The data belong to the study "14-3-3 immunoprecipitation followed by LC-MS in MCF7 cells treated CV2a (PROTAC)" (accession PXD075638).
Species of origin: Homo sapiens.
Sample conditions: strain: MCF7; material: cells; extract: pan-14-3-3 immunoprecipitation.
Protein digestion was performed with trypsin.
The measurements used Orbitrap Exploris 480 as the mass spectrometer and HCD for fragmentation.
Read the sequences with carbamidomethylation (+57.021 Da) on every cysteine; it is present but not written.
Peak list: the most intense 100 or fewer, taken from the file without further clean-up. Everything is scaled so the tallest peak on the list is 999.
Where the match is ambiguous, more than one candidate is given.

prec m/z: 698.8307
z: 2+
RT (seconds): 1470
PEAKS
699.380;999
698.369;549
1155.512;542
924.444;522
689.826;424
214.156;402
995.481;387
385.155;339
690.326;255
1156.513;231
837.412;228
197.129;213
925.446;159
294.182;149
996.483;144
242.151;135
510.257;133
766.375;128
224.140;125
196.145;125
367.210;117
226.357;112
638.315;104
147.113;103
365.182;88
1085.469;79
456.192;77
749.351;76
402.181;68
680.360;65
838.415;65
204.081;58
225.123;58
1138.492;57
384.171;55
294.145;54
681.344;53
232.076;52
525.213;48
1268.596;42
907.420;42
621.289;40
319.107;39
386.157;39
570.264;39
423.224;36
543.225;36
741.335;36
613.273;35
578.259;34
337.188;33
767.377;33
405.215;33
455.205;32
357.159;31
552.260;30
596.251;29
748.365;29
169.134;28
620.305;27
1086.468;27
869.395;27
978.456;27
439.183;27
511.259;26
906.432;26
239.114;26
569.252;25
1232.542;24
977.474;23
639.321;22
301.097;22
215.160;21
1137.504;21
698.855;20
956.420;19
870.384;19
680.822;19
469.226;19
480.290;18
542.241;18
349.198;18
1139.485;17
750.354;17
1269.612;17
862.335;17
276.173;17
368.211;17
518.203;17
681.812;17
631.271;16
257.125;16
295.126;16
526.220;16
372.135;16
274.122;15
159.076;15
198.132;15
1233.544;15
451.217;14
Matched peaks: y10 (1155.512); y8 (924.444); p-18^2+ (689.826); a2 (214.156); y9 (995.481); b3-17 (385.155); p-18^2+ iso1 (690.326); y10 iso1 (1156.513); y7 (837.412); y8 iso1 (925.446); y2 (294.182); y9 iso1 (996.483); b2 (242.151); y4 (510.257); y6 (766.375); b2-18 (224.140); y5 (638.315); y1 (147.113); b10-18 (1085.469); b4-17 (456.192); y6-17 (749.351); b3 (402.181); y7 iso1 (838.415); internal-CA-28 (204.081); b2-17 (225.123); y10-17 (1138.492); b3-18 (384.171); internal-CA (232.076); y11 (1268.596); y8-17 (907.420); y5-17 (621.289); internal-CAS (319.107); b3-17 iso1 (386.157); y3 (423.224); b5-17 (543.225); b7-18 (741.335); b6-18 (613.273); y10^2+ (578.259); y6 iso1 (767.377); y3-18 (405.215); b4-18 (455.205); y6-18 (748.365); y5-18 (620.305); b10-18 iso1 (1086.468); b8-18 (869.395); y9-17 (978.456); y4 iso1 (511.259); y8-18 (906.432); y10-18^2+ (569.252); b11-18 (1232.542); y9-18 (977.474); y5 iso1 (639.321); internal-CAS-18 (301.097); a2 iso1 (215.160); y10-18 (1137.504); b9-18 (956.420); b8-17 (870.384); b5-18 (542.241); y6-17 iso1 (750.354); y2-18 (276.173); internal-QQ (257.125); internal-LC (274.122); internal-AS (159.076); b11-18 iso1 (1233.544)
Peptide matches:
- QLCASAQQSEFK: near certain, 99%
PTMs: only the fixed ones
Calculated monoisotopic mass: 1395.6453 Da
Precursor error: +1.1 ppm
Bond coverage: 11 of 11
Protein match: Unconventional myosin-Vc (MYO5C, Q9NQX4)
Taxon: Homo sapiens
Observed mass: 1395.647 Da
Residues the ladder does not order: none